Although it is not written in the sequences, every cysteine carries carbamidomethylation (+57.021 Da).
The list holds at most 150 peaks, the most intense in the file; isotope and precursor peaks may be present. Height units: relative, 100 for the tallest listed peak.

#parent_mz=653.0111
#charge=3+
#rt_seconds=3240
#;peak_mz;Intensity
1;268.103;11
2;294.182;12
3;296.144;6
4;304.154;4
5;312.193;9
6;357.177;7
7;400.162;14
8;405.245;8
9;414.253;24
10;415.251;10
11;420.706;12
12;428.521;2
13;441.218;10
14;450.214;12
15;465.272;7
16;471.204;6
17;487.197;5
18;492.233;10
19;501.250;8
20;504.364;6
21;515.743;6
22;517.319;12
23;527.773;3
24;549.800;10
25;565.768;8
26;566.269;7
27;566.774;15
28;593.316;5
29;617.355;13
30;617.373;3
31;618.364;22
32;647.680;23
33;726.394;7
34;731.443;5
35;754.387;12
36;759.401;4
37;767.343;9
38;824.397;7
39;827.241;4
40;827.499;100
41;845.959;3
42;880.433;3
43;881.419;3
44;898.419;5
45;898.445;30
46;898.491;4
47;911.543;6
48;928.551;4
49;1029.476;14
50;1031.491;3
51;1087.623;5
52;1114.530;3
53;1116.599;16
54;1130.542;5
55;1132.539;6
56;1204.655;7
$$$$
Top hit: FHDAGLLSGMTPLTVLER (0.90)
Formula: C87H141N23O26S; Monoisotopic mass: 1956.0139 Da; Bonds covered: 8 of 17; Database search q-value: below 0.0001; Protein: Conserved hypothetical cytosolic protein (CCNA_01139, A0A0H3C6K4); Species: Caulobacter vibrioides; Measured neutral mass: 1956.011 Da; Cleavage: one end was not made by the enzyme; Order taken from the database: F1-D3, G5-L7, P12-L13, T14-R18
Peak identities: 617.355 = y5, 827.499 = y7 +PL, 414.253 = y7^2+, 928.551 = y8 +T, 1116.599 = y10 +GM, 400.162 = b3 +FHD, 471.204 = b4 +A, 754.387 = b7 +GLL, 898.445 = b9 +SG, 1029.476 = b10 +M, 1130.542 = b11 +T, 565.768 = b11^2+, 405.245 = y7-H2O^2+, 549.800 = y10-H2O^2+, 593.316 = y11-H2O^2+, 880.433 = b9-H2O, 726.394 = a7, 294.182 = int. TPL-H2O, 312.193 = int. TPL, 357.177 = int. DAGL, 566.269 = b11^2+ iso1

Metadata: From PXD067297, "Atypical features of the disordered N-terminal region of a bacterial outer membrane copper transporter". Organism(s): Caulobacter vibrioides NA1000. The sample: strain: NA1000; medium: PYE. Cleaved with trypsin. Acquisition instrument: timsTOF Pro.